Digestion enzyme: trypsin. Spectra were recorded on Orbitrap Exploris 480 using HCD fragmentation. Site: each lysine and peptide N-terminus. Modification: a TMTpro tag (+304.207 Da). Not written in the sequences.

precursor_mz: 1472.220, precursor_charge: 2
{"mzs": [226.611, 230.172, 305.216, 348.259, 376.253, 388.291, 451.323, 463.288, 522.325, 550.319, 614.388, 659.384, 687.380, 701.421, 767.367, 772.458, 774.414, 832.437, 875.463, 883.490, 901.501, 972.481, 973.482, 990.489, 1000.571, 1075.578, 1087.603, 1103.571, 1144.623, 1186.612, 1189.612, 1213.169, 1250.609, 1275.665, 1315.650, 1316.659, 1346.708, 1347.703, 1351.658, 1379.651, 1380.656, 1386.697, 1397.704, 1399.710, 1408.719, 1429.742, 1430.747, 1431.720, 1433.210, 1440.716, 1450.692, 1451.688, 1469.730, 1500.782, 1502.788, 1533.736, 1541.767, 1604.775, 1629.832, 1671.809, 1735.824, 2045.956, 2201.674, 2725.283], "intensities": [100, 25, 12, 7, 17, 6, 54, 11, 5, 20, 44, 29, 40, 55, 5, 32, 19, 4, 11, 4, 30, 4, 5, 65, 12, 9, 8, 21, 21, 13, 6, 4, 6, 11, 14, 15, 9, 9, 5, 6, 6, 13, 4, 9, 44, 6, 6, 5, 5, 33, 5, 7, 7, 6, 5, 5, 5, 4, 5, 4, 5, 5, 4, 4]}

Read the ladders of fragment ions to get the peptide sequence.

The precursor has m/z 1472.220 and charge 2+, which gives a neutral mass of 2942.425 Da.

y-ion ladder, read starting at the C-terminus, from H2O plus a proton (19.018):
y1 451.323: +432.305 = K(+304.21)
y2 614.388: +163.065 = Y
y3 701.421: +87.033 = S
y4 772.458: +71.037 = A
y5 901.501: +129.043 = E
y6 1000.571: +99.070 = V
y7 1087.603: +87.032 = S
y8 1144.623: +57.020 = G
y9 1275.665: +131.042 = M
y10 1346.708: +71.043 = A
Taking the last y ion from MH+ leaves 1596.72 = an unassigned stretch

In the b series, reading runs from the N-terminus and begins at a proton (1.007):
b1 376.253: +375.246 = A with the terminal +304.21
b2 463.288: +87.035 = S
b3 550.319: +87.031 = S
b4 687.380: +137.061 = H
b5 774.414: +87.034 = S
b6 875.463: +101.049 = T
b7 990.489: +115.026 = D
b8 1103.571: +113.082 = L/I
b9 1250.609: +147.038 = M(+15.99)
b10 1379.651: +129.042 = E
b11 1450.692: +71.041 = A

b 1450.692 plus y 1346.708 differs from the neutral mass plus two protons by 147.04 = M(+15.99)

Peptide matched to the spectrum: ASSHSTDLM(+15.99)EAM(+15.99)AMGSVEASYK, computed mass 2942.396 Da. The masses do not tell L from I, so that choice is not read from the ladders.

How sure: 99%
Explained peaks:
- cleaved tag, 305.216
- a1, 348.259
- b1, 376.253
- y1, 451.323
- b2, 463.288
- a3, 522.325
- b3, 550.319
- y2, 614.388
- a4, 659.384
- b4, 687.380
- y3, 701.421
- y4, 772.458
- b5, 774.414
- b6, 875.463
- y5-H2O, 883.490
- y5, 901.501
- b7-H2O, 972.481
- b7-H2O isotope, 973.482
- b7, 990.489
- y6, 1000.571
- a8, 1075.578
- y7, 1087.603
- b8, 1103.571
- y8, 1144.623
- b9-CH4SO, 1186.612
- b9, 1250.609
- y9, 1275.665
- b10-CH4SO, 1315.650
- b10-CH4SO isotope, 1316.659
- y10, 1346.708
- y10 isotope, 1347.703
- a10, 1351.658
- b10, 1379.651
- b10 isotope, 1380.656
- b11-CH4SO, 1386.697
- y11-CH4SO, 1429.742
- y11-CH4SO isotope, 1430.747
- b11, 1450.692
- b11 isotope, 1451.688
- y12-CH4SO, 1500.782
- b12-CH4SO, 1533.736
- b13-CH4SO, 1604.775
- y13-CH4SO, 1629.832